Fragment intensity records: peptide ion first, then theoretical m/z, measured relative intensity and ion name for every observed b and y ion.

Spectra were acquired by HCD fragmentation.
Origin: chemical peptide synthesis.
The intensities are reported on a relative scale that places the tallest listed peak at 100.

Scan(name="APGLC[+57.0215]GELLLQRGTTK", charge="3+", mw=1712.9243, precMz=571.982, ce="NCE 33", mz_values=np.array([147.113, 169.097, 226.119, 248.160, 339.203, 345.698, 402.240, 406.230, 458.782, 515.324, 562.331, 579.846, 608.356, 685.297, 688.372, 690.389, 733.893, 744.914, 773.424, 798.381, 803.473, 821.951, 911.466, 916.557, 1029.641, 1215.706, 1375.736]), intensity_values=np.array([14, 23, 17, 6, 6, 2, 4, 3, 3, 8, 5, 3, 25, 3, 66, 15, 2, 20, 100, 6, 20, 22, 2, 13, 6, 6, 2]), ann=["y1", "b2", "b3", "y2", "b4", "y6^2", "y7^2", "y4", "y8^2", "y9^2", "y5", "y10^2", "y11^2", "b7", "y12^2", "y6", "b14^2", "y13^2", "y14^2", "b8", "y7", "y15^2", "b9", "y8", "y9", "y11", "y12"])

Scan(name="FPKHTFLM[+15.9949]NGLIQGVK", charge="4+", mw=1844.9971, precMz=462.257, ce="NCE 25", mz_values=np.array([147.113, 245.128, 272.676, 303.203, 329.218, 340.177, 373.223, 378.192, 397.199, 431.261, 436.245, 509.763, 544.345, 566.784, 595.295, 651.837, 657.429, 828.494]), intensity_values=np.array([32, 3, 12, 23, 4, 5, 7, 17, 30, 53, 14, 40, 100, 17, 78, 19, 15, 8]), ann=["y1", "b2", "y5^2", "y3", "y6^2", "b8^3", "b3", "b9^3", "b10^3", "y4", "b7^2", "b8^2", "y5", "b9^2", "b10^2", "b11^2", "y6", "y8"])

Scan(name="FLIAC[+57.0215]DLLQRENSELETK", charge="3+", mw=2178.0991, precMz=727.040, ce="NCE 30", mz_values=np.array([147.113, 248.160, 261.160, 374.244, 377.203, 490.287, 673.849, 706.362, 730.391, 787.905, 867.920, 903.439, 959.981, 1016.523, 1017.004]), intensity_values=np.array([11, 20, 60, 10, 6, 7, 6, 5, 14, 10, 38, 99, 100, 5, 7]), ann=["y1", "y2", "b2", "b3", "y3", "y4", "y11^2", "y6", "y12^2", "y13^2", "y14^2", "y15^2", "y16^2", "y17^2", "b17^2"])

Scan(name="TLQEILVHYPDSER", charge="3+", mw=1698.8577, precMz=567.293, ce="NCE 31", mz_values=np.array([175.119, 215.139, 302.140, 343.198, 391.194, 452.201, 472.240, 501.736, 506.221, 558.278, 603.273, 614.820, 679.341, 743.370, 766.337, 799.912, 903.396, 1002.464, 1115.548, 1228.632]), intensity_values=np.array([17, 41, 6, 6, 37, 40, 3, 20, 3, 24, 100, 19, 31, 45, 67, 3, 77, 27, 14, 6]), ann=["y1", "b2", "y5^2", "b3", "y3", "y7^2", "b4", "y8^2", "y4", "y9^2", "y5", "y10^2", "y11^2", "y12^2", "y6", "y13^2", "y7", "y8", "y9", "y10"])

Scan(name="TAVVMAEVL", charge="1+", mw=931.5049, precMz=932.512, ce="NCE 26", mz_values=np.array([173.092, 231.170, 272.160, 371.229, 431.250, 502.269, 562.291, 573.307, 661.359, 702.349, 801.417]), intensity_values=np.array([4, 2, 24, 32, 3, 30, 7, 33, 4, 100, 39]), ann=["b2", "y2", "b3", "b4", "y4", "b5", "y5", "b6", "y6", "b7", "b8"])

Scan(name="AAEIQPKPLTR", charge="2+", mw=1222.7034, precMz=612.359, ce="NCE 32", mz_values=np.array([143.081, 175.119, 272.124, 276.167, 307.703, 356.229, 385.208, 389.251, 420.259, 476.801, 486.303, 513.267, 541.322, 576.840, 614.398, 711.451, 839.510, 952.594, 1081.636]), intensity_values=np.array([21, 13, 53, 2, 1, 3, 16, 1, 2, 10, 17, 4, 9, 6, 4, 100, 24, 7, 3]), ann=["b2", "y1", "b3", "y2", "y5^2", "y6^2", "b4", "y3", "y7^2", "y8^2", "y4", "b5", "y9^2", "y10^2", "y5", "y6", "y7", "y8", "y9"])

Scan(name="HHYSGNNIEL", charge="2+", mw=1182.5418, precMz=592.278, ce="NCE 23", mz_values=np.array([132.102, 261.145, 275.125, 348.646, 374.229, 405.668, 438.188, 462.210, 525.220, 526.731, 582.242, 696.285, 746.368, 810.328, 909.431, 923.412, 1052.454]), intensity_values=np.array([5, 19, 5, 2, 3, 94, 3, 62, 2, 100, 1, 8, 1, 61, 1, 75, 12]), ann=["y1", "y2", "b2", "b6^2", "y3", "b7^2", "b3", "b8^2", "b4", "b9^2", "b5", "b6", "y7", "b7", "y8", "b8", "b9"])

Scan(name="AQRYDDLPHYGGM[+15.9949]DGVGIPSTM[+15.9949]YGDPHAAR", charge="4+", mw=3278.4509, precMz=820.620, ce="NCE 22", mz_values=np.array([175.119, 227.630, 246.156, 276.156, 317.193, 362.180, 443.712, 454.252, 517.230, 545.900, 548.762, 551.305, 564.907, 567.753, 597.930, 611.269, 616.937, 630.294, 634.294, 654.632, 655.293, 658.805, 659.796, 666.332, 687.315, 723.353, 728.654, 744.849, 749.321, 760.833, 806.692, 818.346, 822.894, 844.386, 846.857, 862.405, 886.417, 896.391, 924.902, 981.444, 982.435, 1010.946, 1033.452, 1073.487, 1096.517, 1134.500, 1197.528, 1221.532, 1318.584, 1365.084]), intensity_values=np.array([4, 1, 4, 27, 4, 3, 4, 1, 4, 1, 5, 18, 4, 7, 1, 2, 10, 5, 3, 4, 3, 2, 100, 3, 1, 13, 2, 4, 12, 2, 2, 5, 2, 7, 6, 6, 10, 13, 35, 58, 40, 2, 5, 2, 1, 2, 2, 2, 20, 4]), ann=["y1", "y4^2", "y2", "y5^2", "y3", "y7^2", "y8^2", "y4", "y9^2", "b14^3", "b9^2", "y5", "b15^3", "y10^2", "b16^3", "y11^2", "b17^3", "b10^2", "b5", "b18^3", "y19^3", "b11^2", "y12^2", "y6", "b12^2", "y7", "y21^3", "y14^2", "b6", "b13^2", "y23^3", "b14^2", "y16^2", "y24^3", "b15^2", "b7", "y8", "b16^2", "b17^2", "b18^2", "y19^2", "y20^2", "y9", "b20^2", "b9", "y10", "b22^2", "y11", "y12", "b25^2"])

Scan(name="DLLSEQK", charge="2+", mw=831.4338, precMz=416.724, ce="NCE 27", mz_values=np.array([147.113, 229.118, 275.171, 302.669, 491.246, 604.330, 717.414]), intensity_values=np.array([16, 36, 7, 5, 56, 100, 5]), ann=["y1", "b2", "y2", "y5^2", "y4", "y5", "y6"])

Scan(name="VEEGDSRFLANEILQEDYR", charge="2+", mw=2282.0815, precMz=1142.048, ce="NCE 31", mz_values=np.array([175.119, 229.118, 338.182, 453.209, 582.252, 674.312, 710.310, 773.342, 823.394, 833.931, 877.447, 920.411, 934.961, 936.479, 963.471, 1027.993, 1033.495, 1065.521, 1092.514, 1104.532, 1179.564, 1218.575, 1250.601, 1347.618, 1363.685, 1460.702, 1510.754, 1573.786, 1701.844, 1830.887, 1945.914]), intensity_values=np.array([6, 1, 74, 5, 1, 2, 3, 3, 3, 2, 100, 1, 2, 5, 17, 26, 2, 2, 1, 2, 3, 1, 6, 5, 3, 3, 5, 3, 2, 2, 29]), ann=["y1", "b2", "y2", "y3", "y4", "b12^2", "y5", "b7", "y6", "y13^2", "y14^2", "b8", "y15^2", "y7", "y16^2", "y17^2", "b9", "y8", "y18^2", "b10", "y9", "b11", "y10", "b12", "y11", "b13", "y12", "b14", "b15", "b16", "b17"])